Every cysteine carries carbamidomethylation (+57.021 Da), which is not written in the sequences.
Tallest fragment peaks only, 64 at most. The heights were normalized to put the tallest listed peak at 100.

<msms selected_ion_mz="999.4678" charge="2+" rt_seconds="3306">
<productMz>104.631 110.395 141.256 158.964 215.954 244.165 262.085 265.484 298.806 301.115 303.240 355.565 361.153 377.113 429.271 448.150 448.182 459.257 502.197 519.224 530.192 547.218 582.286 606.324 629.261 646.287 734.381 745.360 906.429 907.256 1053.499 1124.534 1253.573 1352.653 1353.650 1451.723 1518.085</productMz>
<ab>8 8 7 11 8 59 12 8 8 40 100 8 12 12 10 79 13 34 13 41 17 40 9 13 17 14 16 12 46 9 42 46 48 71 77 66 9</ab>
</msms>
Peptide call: ADNM(+15.99)VVVEAFGDQFSQPK
Chance of being right: 99%
Elemental formula: C87H132N22O30S
Calculated monoisotopic mass: 1996.9200 Da
Mass error: +0.5 ppm
Cleavages seen: 12 of 17
Protein match: Large ribosomal subunit protein uL4 (rplD, P73319)
Organism: Synechocystis sp.
Precursor neutral mass: 1996.921 Da
Residues the ladder does not order: A1-N3, G11-D12, S15-Q16, P17-K18
Fragment assignments: 244.165: y2 | 262.085: int. NM(+15.99) | 301.115: b3 | 361.153: int. NM(+15.99)V | 377.113: int. DNM(+15.99) | 448.150: b4 | 448.182: int. FGDQ | 459.257: y4 | 519.224: a5 | 530.192: b5-NH3 | 547.218: b5 | 582.286: b6-CH4SO | 606.324: y5 | 629.261: b6-NH3 | 646.287: b6 | 734.381: y6 | 745.360: b7 | 906.429: y8 | 1053.499: y9 | 1124.534: y10 | 1253.573: y11 | 1352.653: y12 | 1353.650: y12 13C | 1451.723: y13

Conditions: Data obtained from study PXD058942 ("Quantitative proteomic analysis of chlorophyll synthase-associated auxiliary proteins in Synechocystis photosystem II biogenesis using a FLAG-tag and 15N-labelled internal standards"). Taxonomy: Synechocystis sp. PCC 6803. Recorded for this sample: strain: FLAG-ChlG/ΔchlG/ΔhliC; genotype: FLAG-tagged ChlG, chlG deletion, hliC knockout; material: thylakoid membranes; treatment: high light (300 µmol photons m-2 s-1); time: 2 h high light; medium: BG11; extract: anti-FLAG pulldown of FLAG-ChlG complexes. The digesting enzyme was trypsin. Instrument | Q Exactive HF.